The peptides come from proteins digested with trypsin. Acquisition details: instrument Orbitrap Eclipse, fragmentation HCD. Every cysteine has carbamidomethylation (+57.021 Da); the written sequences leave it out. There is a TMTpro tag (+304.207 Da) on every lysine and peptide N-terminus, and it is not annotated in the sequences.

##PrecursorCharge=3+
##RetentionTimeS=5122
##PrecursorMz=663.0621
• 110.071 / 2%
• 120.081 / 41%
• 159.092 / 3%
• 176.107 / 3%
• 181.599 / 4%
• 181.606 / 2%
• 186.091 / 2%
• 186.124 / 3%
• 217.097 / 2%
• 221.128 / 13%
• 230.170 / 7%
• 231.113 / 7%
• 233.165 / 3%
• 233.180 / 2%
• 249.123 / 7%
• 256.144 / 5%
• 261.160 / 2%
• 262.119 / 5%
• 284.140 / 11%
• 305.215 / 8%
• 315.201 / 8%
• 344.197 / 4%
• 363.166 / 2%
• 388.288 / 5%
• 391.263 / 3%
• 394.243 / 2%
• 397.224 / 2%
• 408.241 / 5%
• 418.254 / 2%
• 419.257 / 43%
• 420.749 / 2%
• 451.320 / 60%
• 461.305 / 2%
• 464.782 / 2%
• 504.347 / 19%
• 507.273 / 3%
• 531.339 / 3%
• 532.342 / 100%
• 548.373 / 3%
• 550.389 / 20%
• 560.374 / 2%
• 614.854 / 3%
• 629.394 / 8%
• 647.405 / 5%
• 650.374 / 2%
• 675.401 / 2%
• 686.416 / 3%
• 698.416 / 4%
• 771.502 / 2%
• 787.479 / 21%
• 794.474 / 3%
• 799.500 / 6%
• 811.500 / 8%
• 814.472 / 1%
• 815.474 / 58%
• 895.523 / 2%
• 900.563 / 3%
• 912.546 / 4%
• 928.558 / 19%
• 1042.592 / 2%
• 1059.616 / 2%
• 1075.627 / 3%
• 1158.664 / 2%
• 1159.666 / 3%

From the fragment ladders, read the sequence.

The neutral mass is 1986.164 Da for the 3+ precursor at m/z 663.0621.

y ions in order from the C-terminus, measured from water plus a proton (19.018):
y1 451.320: +432.302 = K(+304.21)
y2 550.389: +99.069 = V
y4 811.500: +261.111 = possibly F + N (order not shown)
y5 912.546: +101.046 = T
y6 1059.616: +147.070 = F
Subtract the last y ion from the whole peptide (MH+): 927.56 = an unread stretch

b series read N-terminus first; origin at a proton (1.007):
b1 419.257: +418.250 = N with the terminal +304.21
b2 532.342: +113.085 = L/I
b3 629.394: +97.052 = P
b4 815.474: +186.080 = W
b5 928.558: +113.084 = L/I
b6 1075.627: +147.069 = F

Combined: NLPWLFT[261.111 Da]VK. These steps give only the mass of each gap. L stands for leucine or isoleucine, which have the same mass.

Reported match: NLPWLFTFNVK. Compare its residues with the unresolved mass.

The gap of 261.111 is FN, calculated 261.111.
The peptide's calculated mass is 1986.159 Da.

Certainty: 0.99
Matched peaks:
b2 532.34
y1 451.32
b4 815.47
b1 419.26
imm F 120.08
a4 787.48
y2 550.39
a2 504.35
b5 928.56
int(FT-CO) 221.13
int(PW) 284.14
b3 629.39
intact tag 305.22
y4 811.50
int(FT) 249.12
int(FT-H2O) 231.11
y3-NH3 647.41
int(FN) 262.12
int(PW-CO) 256.14
y5 912.55
imm W 159.09
b6 1075.63
a5 900.56
a1 391.26
int(LF-CO) 233.17
y4-NH3 794.47
int(LPW) 397.22
int(TFN) 363.17
y6 1059.62
int(LF) 261.16
b7-H2O 1158.66
y5-NH3 895.52
y6-NH3 1042.59